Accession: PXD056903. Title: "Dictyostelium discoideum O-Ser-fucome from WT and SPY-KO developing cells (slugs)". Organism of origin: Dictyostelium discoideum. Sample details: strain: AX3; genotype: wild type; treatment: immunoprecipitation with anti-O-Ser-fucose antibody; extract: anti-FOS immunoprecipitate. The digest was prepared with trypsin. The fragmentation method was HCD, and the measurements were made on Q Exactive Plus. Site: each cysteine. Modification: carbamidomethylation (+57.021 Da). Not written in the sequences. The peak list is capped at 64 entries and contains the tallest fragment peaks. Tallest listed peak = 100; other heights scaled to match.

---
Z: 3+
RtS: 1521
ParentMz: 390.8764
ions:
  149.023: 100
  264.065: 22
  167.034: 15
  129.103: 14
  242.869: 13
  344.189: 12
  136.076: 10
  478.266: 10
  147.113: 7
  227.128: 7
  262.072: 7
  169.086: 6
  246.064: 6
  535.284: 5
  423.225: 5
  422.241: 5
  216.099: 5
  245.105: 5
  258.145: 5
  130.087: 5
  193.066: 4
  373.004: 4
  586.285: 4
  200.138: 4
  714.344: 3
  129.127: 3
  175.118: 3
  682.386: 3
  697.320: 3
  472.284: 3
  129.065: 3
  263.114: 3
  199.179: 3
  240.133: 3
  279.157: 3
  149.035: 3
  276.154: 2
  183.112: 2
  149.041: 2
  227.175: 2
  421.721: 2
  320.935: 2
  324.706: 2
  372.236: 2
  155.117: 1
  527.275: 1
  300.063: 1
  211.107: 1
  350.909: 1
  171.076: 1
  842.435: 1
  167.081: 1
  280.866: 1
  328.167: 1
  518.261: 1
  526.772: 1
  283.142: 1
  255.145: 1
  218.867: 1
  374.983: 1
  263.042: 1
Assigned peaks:
| m/z | ion |
|---|---|
| 147.113 | y1 |
| 276.154 | y2 |
| 423.225 | y3 |
| 586.285 | y4 |
| 714.344 | y5 |
| 842.435 | y6 |
| 421.721 | y6²⁺ |
| 478.266 | y7²⁺ |
| 535.284 | y8²⁺ |
| 216.099 | b2 |
| 129.103 | y1-H2O |
| 130.087 | y1-NH3 |
| 258.145 | y2-H2O |
| 697.320 | y5-NH3 |
| 526.772 | y8-NH3²⁺ |
| 136.076 | Y immonium |
| 527.275 | y8-NH3²⁺ iso1 |
Assignment: TNIKQYFEK 99%
Molecular formula: C54H83N13O16 | Mass error: -0.6 ppm | Bonds covered: 8 of 8 | From protein: Transportin (tnpo, Q55CQ7) | Location: 72-80 | Observed mass: 1169.607 Da | Stretches of unproven order: none